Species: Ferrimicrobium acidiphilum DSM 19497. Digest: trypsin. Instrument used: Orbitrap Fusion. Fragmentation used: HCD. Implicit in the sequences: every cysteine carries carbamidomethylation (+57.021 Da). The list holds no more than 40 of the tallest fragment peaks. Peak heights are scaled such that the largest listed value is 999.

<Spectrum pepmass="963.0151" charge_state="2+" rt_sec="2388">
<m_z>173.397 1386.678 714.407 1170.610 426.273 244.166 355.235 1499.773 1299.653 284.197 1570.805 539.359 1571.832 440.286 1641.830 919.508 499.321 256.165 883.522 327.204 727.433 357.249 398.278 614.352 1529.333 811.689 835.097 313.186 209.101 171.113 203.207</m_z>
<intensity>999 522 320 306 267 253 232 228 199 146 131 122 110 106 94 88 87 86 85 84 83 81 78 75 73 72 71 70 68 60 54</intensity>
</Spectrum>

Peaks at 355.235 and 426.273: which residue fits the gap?
Gap of 71.038 observed, consistent with residue mass 71.037 for alanine (A).

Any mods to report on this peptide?
No, none to report.

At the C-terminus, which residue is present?
K, that is, lysine.

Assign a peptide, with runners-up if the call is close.
1. AVLAALSEGDDGVLDAALPK, probability 0.99

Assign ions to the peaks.
y14 (1386.678), y12 (1170.610), b5 (426.273), y2 (244.166), b4 (355.235), y15 (1499.773), y13 (1299.653), b3 (284.197), y16 (1570.805), b6 (539.359), y17 (1641.830), y5 (499.321), int(LAA) (256.165), y9 (883.522), y7 (727.433), y3 (357.249), a5 (398.278), y6 (614.352), b2 (171.113)

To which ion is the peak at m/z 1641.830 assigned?
m/z 1641.830 is y17: the last 17 residues (AALSEGDDGVLDAALPK), charge 1+.